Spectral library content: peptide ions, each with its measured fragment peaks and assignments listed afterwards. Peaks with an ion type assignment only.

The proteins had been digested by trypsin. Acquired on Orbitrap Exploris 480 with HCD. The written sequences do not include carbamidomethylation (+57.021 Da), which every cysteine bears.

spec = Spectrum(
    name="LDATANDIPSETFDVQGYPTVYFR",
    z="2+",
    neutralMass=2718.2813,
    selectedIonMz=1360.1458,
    masses=np.array([173.092, 175.119, 229.118, 230.077, 270.108, 288.119, 300.155, 301.113, 322.187, 343.161, 359.155, 383.191, 401.202, 402.161, 414.198, 454.229, 472.240, 485.249, 568.274, 569.255, 584.318, 586.281, 677.276, 683.297, 684.284, 701.308, 782.418, 786.400, 796.381, 797.371, 814.392, 945.482, 953.451, 1002.502, 1113.535, 1130.559, 1229.629, 1344.656, 1491.723, 1592.768, 1721.804, 1808.845, 1887.887, 1888.884, 1905.898, 2018.984, 2133.994]),
    heights=np.array([3, 6, 4, 2, 3, 2, 4, 5, 7, 3, 4, 6, 7, 7, 3, 6, 4, 15, 3, 4, 4, 5, 5, 11, 11, 30, 52, 4, 7, 7, 10, 6, 5, 20, 2, 15, 14, 9, 7, 11, 3, 5, 3, 5, 100, 4, 3]),
    annotation=["internal AT", "y1", "b2", "internal ND", "internal DAT-H2O", "internal DAT", "b3", "internal AND", "y2", "internal NDI", "internal DATA", "b4-H2O", "b4", "internal TAND", "internal ANDI", "b5-H2O", "b5", "y3", "b6-H2O", "b6-NH3", "y4", "b6", "internal PSETFD", "b7-H2O", "b7-NH3", "b7", "y6", "a8", "b8-H2O", "b8-NH3", "b8", "y7", "y16²⁺", "y8", "y9-NH3", "y9", "y10", "y11", "y12", "y13", "y14", "y15", "y16-H2O", "y16-NH3", "y16", "y17", "y18"]
)
Confidence in the match: very high

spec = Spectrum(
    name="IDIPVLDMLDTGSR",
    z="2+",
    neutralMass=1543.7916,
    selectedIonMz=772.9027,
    masses=np.array([169.133, 175.119, 183.149, 185.164, 197.128, 201.123, 211.144, 213.160, 229.118, 310.212, 314.207, 319.173, 326.171, 342.201, 360.158, 420.219, 425.242, 439.255, 535.246, 538.322, 556.279, 593.301, 602.304, 648.330, 658.846, 779.370, 877.370, 894.397, 989.477, 1007.481, 1106.548, 1185.592, 1203.601, 1316.682, 1431.722]),
    heights=np.array([40, 2, 2, 1, 35, 7, 2, 1, 27, 9, 2, 2, 4, 7, 2, 21, 14, 4, 13, 5, 3, 2, 38, 13, 5, 27, 1, 42, 2, 73, 23, 2, 100, 3, 3]),
    annotation=["internal PV-CO", "y1", "internal IP-CO", "internal VL-CO", "internal PV", "a2", "internal IP", "internal VL", "b2", "internal IPV", "a3", "y3", "internal DIP", "b3", "internal LDM", "y4", "internal DIPV", "b4", "y5", "b5", "internal PVLDM", "y11-H2O²⁺", "y11²⁺", "y6", "y12²⁺", "y7", "y8-NH3", "y8", "y9-H2O", "y9", "y10", "y11-H2O", "y11", "y12", "y13"]
)
Confidence in the match: very high